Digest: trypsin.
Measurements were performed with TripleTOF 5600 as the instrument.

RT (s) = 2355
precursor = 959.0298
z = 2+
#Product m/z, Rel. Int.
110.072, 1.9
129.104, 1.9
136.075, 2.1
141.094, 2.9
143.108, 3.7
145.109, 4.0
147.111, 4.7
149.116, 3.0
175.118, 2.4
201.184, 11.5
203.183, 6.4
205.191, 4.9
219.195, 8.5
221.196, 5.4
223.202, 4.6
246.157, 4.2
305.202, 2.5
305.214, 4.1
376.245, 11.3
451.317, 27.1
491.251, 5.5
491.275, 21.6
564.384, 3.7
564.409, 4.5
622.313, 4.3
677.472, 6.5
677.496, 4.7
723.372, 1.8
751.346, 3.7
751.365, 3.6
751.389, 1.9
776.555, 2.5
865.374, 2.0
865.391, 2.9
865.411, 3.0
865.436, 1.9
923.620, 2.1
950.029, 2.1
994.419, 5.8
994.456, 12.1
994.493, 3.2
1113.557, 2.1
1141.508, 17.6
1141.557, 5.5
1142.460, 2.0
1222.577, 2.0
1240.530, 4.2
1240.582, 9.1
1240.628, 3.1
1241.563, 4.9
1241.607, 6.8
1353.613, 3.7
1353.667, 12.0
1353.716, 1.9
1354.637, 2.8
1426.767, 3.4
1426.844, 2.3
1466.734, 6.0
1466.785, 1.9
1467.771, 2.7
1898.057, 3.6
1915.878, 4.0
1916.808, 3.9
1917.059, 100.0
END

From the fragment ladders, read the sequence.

The neutral mass of the precursor (m/z 959.0298, 2+) is 1916.045 Da.

y series (read from the C-terminus; start 19.018, water plus a proton):
y1 451.317: +432.299 = K(+304.21)
y2 564.409: +113.092 = L/I
y3 677.496: +113.087 = L/I
y4 776.555: +99.059 = V
y5 923.620: +147.065 = F
Whole peptide (MH+) minus the last y ion: 993.43 = an unresolved gap

b ions in order from the N-terminus, measured from a proton (1.007):
b1 376.245: +375.238 = A with the terminal +304.21
b2 491.275: +115.030 = D
b3 622.313: +131.038 = M
b4 751.365: +129.052 = E
b5 865.411: +114.046 = N
b6 994.456: +129.045 = E
b7 1141.508: +147.052 = F
b8 1240.582: +99.074 = V
b9 1353.667: +113.085 = L/I
b10 1466.734: +113.067 = L/I
MH+ minus water minus the last b ion: 432.31 = K(+304.21)

[iTRAQ8plex]-ADMENEFVLIK[iTRAQ8plex], calculated mass 1916.054 Da, is the peptide that was matched. Note that the steps do not separate L from I.

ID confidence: near certain
Explained peaks:
305.214  intact tag
376.245  b1
451.317  y1
491.275  b2
564.409  y2
622.313  b3
677.496  y3
751.365  b4
776.555  y4
865.411  b5
923.620  y5
950.029  parent-H2O^2
994.456  b6
1141.508  b7
1222.577  b8-H2O
1240.582  b8
1353.667  b9
1426.767  y9
1466.734  b10
1917.059  parent